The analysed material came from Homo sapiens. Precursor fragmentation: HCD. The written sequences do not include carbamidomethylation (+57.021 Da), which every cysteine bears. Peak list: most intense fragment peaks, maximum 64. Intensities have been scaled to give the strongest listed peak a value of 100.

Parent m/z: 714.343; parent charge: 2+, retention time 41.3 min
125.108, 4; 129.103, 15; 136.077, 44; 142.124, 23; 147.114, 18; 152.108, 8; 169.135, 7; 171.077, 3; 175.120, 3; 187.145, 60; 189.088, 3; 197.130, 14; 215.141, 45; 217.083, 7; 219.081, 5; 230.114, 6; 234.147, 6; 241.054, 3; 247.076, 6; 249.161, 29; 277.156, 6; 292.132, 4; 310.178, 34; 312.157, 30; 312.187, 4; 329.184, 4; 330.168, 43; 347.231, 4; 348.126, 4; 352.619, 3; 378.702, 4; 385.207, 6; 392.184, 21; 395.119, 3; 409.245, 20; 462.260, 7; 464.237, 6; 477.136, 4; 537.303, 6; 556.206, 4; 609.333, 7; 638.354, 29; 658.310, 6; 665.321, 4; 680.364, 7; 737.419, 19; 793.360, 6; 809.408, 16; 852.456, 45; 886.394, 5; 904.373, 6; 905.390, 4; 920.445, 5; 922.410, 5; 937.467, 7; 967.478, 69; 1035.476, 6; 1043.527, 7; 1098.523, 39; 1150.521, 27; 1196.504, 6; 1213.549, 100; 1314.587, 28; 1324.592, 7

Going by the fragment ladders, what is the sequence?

The uncharged mass of the precursor at m/z 714.343 (2+) is 1426.671 Da.

y series, C-terminal end first, starting from the mass of water plus a proton (19.018):
y1 147.114: +128.096 = K
y2 310.178: +163.064 = Y
y3 409.245: +99.067 = V
y4 537.303: +128.058 = Q
y5 638.354: +101.051 = T
y6 737.419: +99.065 = V
y7 852.456: +115.037 = D
y8 967.478: +115.022 = D
y9 1098.523: +131.045 = M
y10 1213.549: +115.026 = D
y11 1314.587: +101.038 = T
Remaining mass between the last y ion and MH+: 113.09 = L/I

Reading from the N-terminal end, the b series starts at a proton (1.007):
b2 215.141: +214.134 = tentatively L/I + T, order unknown
b3 330.168: +115.027 = D

Match: LTDMDDVTQVYK, calculated mass 1426.665 Da. Telling L from I takes more than these masses.

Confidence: secure
Ion assignments:
147.11: y1
310.18: y2
409.25: y3
537.30: y4
638.35: y5
737.42: y6
852.46: y7
967.48: y8
1098.52: y9
1213.55: y10
1314.59: y11
215.14: b2
330.17: b3
129.10: y1-H2O
1196.50: y10-NH3
197.13: b2-H2O
312.16: b3-H2O
187.15: a2
189.09: int TD-CO
217.08: int TD
219.08: int DM-CO
230.11: int TQ
247.08: int DM
329.18: int VTQ
348.13: int TDM
136.08: imm Y